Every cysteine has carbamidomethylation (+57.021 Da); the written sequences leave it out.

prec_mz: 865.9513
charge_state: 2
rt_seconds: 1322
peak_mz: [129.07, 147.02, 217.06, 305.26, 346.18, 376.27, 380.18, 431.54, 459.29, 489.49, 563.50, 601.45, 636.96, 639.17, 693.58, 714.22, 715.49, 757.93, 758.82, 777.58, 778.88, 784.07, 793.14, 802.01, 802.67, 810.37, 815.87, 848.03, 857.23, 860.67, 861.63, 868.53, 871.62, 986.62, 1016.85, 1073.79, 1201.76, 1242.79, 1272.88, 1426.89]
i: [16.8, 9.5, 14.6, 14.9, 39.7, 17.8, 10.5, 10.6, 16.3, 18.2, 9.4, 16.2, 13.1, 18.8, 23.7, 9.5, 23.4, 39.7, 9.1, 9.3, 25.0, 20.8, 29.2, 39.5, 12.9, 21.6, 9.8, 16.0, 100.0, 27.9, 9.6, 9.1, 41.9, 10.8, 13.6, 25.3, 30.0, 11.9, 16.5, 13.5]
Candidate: SEEIAKSDRPELASAK
Posterior probability: 99%
Runners-up: none
Mods: none
Elemental formula: C72H123N21O28
Theoretical neutral mass: 1729.8846 Da
Matched intensity: 64%
Bonds covered: 12 of 15
Neutral mass: 1729.888 Da
Stretches of unproven order: S1-E2, P10-E11, S14-A15
Labelled peaks: parent-H2O++ = 857.23, y8+ = 871.62, y14++ = 757.93, b3+ = 346.18, y11+ = 1201.76, b15++ = 793.14, y10+ = 1073.79, y13++ = 693.58, y7+ = 715.49, y5+ = 489.49, y4+ = 376.27, y12+ = 1272.88, b4+ = 459.29, y6-NH3+ or y11++ = 601.45, y3+ = 305.26, b2+ = 217.06, b13+ = 1426.89, y12++ = 636.96, b11+ = 1242.79, y9+ = 986.62, b13++ = 714.22

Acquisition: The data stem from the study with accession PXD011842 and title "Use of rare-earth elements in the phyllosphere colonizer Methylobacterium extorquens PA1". The sample under study is from Methylorubrum extorquens PA1. Recorded for this sample: strain: PA1; material: bacterial cells. Protease: trypsin. MS/MS on Orbitrap Fusion, fragmentation by HCD. Fragment tolerance: 0.5 m/z.